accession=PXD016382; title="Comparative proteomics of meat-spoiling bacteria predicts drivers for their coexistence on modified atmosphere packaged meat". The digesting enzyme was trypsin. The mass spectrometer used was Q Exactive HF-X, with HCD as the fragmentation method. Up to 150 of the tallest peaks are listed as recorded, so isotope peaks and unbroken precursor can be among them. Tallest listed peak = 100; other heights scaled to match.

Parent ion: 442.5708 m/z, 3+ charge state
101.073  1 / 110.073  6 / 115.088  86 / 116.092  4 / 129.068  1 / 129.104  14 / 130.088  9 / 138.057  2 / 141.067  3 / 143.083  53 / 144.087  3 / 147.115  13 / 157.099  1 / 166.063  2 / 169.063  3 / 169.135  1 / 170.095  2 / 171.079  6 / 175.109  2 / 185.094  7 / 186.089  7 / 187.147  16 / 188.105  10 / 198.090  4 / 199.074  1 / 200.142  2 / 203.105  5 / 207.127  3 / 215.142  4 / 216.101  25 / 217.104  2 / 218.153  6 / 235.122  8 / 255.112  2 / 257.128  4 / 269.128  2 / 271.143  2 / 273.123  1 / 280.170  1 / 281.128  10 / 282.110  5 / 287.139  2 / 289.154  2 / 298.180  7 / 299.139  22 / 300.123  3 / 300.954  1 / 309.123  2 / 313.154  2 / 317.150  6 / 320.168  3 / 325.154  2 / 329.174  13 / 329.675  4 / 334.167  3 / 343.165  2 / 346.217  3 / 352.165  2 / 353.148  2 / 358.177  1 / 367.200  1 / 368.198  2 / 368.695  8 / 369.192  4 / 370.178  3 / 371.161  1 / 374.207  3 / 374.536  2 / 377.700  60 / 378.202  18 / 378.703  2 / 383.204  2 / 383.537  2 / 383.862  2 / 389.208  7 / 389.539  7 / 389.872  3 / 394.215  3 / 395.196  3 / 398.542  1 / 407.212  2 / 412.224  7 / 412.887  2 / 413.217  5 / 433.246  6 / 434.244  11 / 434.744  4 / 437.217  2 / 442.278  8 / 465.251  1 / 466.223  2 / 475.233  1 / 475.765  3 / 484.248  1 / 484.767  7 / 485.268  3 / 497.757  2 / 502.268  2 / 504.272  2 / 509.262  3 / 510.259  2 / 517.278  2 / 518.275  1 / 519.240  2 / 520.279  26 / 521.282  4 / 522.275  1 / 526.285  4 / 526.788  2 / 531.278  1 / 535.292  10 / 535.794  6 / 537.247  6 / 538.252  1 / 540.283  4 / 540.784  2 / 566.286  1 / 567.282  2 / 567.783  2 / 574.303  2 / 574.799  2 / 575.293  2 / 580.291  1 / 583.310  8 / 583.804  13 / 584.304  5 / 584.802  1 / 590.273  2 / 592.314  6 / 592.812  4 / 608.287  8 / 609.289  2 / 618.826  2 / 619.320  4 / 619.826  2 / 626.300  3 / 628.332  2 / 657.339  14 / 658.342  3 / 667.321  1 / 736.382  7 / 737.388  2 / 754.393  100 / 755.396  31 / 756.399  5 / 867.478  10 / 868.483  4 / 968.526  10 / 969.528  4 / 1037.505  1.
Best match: AANTTLPHSSGAAK
ID confidence: 99%
Next best: -
Theoretical neutral mass: 1324.6735 Da | Intensity explained: 79% | Cleavages seen: 12 of 13 | Neutral mass: 1324.691 Da | Specificity: one end was not made by the enzyme
Assigned peaks: 754.393 y8, 115.088 a2, 377.700 y8^2, 143.083 b2, 755.396 y8+i, 520.279 y6, 216.101 internal NT, 299.139 internal NTT-H2O, 378.202 y8^2+i, 187.147 internal TL-CO, 129.104 y1-H2O, 657.339 y7, 147.115 y1, 583.804 y12-NH3^2, 329.174 y7^2, 434.244 y9^2, 188.105 internal NT-CO, 867.478 y9, 968.526 y10, 535.292 y11^2, 130.088 y1-NH3, 235.122 internal PH, 583.310 y12-H2O^2, 368.695 y8-H2O^2, 185.094 internal TT-H2O, 484.767 y10^2, 736.382 y8-H2O, 186.089 internal AN, 433.246 y5, 592.314 y12^2, 218.153 y2, 110.073 immonium H, 317.150 internal NTT, 537.247 internal PHSSGA, 535.794 y11^2+i, 203.105 internal TT, 584.304 y12-NH3^2+i, 756.399 y8+2i, 969.528 y10+i, 619.320 y13-NH3^2, 257.128 b3, 329.675 y7^2+i, 198.090 internal NT-H2O, 521.282 y6+i, 868.483 y9+i, 215.142 internal TL, 592.812 y12^2+i, 434.744 y9^2+i, 526.285 y11-H2O^2, 116.092 a2+i, 658.342 y7+i, 475.765 y10-H2O^2, 485.268 y10^2+i, 144.087 b2+i, 320.168 y7-H2O^2, 346.217 y4, 207.127 internal PH-CO, 737.388 y8-H2O+i, 378.703 y8^2+2i, 175.109 internal TT-CO, 619.826 y13-NH3^2+i, 200.142 y2-H2O, 502.268 y6-H2O, 287.139 internal ANT, 618.826 y13-H2O^2, 526.788 y11-H2O^2+i, 217.104 internal NT+i, 269.128 internal ANT-H2O, 358.177 b4, 129.068 internal GA, 101.073 internal GA-CO, 584.802 y12-NH3^2+2i, 1037.505 b11, 538.252 internal PHSSGA+i